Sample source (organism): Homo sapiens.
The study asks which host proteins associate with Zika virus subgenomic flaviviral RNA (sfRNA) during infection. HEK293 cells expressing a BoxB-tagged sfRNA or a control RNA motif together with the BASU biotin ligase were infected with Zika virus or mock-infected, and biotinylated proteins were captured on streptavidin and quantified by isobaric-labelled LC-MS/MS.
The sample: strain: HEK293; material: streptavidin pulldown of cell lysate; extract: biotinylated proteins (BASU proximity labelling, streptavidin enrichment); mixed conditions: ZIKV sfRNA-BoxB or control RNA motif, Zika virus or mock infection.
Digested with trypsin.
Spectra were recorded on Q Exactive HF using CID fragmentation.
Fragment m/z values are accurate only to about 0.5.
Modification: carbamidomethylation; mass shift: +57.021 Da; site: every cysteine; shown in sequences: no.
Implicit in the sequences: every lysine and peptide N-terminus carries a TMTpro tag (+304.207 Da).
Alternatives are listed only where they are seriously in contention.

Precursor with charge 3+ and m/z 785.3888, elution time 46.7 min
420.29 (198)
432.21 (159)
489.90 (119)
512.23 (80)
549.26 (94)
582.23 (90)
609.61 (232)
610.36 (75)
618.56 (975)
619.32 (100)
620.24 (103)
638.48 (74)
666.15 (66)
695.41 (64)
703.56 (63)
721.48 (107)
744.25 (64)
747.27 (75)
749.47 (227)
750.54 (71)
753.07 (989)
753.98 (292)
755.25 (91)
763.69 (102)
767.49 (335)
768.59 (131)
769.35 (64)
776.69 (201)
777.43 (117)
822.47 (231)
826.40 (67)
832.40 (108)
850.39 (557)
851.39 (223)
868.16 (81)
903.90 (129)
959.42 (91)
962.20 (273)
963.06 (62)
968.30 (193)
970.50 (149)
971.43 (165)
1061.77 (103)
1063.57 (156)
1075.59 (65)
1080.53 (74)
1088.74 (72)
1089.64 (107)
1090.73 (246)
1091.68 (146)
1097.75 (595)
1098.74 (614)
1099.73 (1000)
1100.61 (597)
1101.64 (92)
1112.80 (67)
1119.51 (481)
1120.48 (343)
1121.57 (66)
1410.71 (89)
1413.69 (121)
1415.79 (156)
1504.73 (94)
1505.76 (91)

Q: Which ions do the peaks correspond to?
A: 432.21 [y3 +PCR] | 489.90 [y5^2+ +NK] | 618.56 [y7^2+ +QE] | 1504.73 [y10 +PGD] | 753.07 [y10^2+] | 868.16 [y12^2+ +TE] | 903.90 [y13^2+ +A] | 968.30 [y14^2+ +E] | 420.29 [b1 +D] | 549.26 [b2 +E] | 620.24 [b3 +A] | 721.48 [b4 +T] | 850.39 [b5 +E] | 1119.51 [b8 +PGD] | 962.20 [b12^2+] | 1090.73 [b14^2+ +PC] | 1089.64 [y6-18] | 695.41 [y9-18^2+] | 703.56 [b4-18] | 832.40 [b5-18] | 822.47 [a5] | 851.39 [b5 isotope] | 1120.48 [b8 isotope] | 1505.76 [y10 isotope]

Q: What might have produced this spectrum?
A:
1) DEATEPGDQENKPCR (99%)

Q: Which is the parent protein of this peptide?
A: Huntingtin (HTT, P42858), residues 651 to 665.

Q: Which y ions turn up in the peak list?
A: y3, y5, y7, y10, y12, y13 and y14.

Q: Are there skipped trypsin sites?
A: Missed sites: 0.

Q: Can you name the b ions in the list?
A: b1, b2, b3, b4, b5, b8, b12 and b14.